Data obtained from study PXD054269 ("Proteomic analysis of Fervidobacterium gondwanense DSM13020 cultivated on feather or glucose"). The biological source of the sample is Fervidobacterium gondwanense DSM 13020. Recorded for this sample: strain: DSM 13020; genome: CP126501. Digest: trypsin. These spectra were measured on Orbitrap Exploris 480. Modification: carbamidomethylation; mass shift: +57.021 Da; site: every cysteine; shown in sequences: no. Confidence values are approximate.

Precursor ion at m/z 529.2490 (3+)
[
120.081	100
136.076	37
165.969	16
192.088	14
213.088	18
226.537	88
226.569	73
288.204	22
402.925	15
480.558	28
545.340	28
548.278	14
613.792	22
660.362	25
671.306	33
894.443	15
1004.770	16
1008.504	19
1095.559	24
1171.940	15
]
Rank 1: FPDMSNAYDKELR
Estimated confidence: almost certain, 99%
Modified residues: none | Formula: C69H104N18O23S | Precursor error: +0.6 ppm | Backbone bonds with an ion: 7 of 12 | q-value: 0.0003 | Taxon: Fervidobacterium gondwanense | Order not shown by the fragments: F1-P2, N6-Y8, K10-E11, L12-R13
Marked peaks: 288.204 is y2, 545.340 is y4, 660.362 is y5, 1008.504 is y8, 1095.559 is y9, 548.278 is y9^2+, 613.792 is y10^2+, 671.306 is y11^2+, 213.088 is PD internal, 120.081 is Imm-F, 136.076 is Imm-Y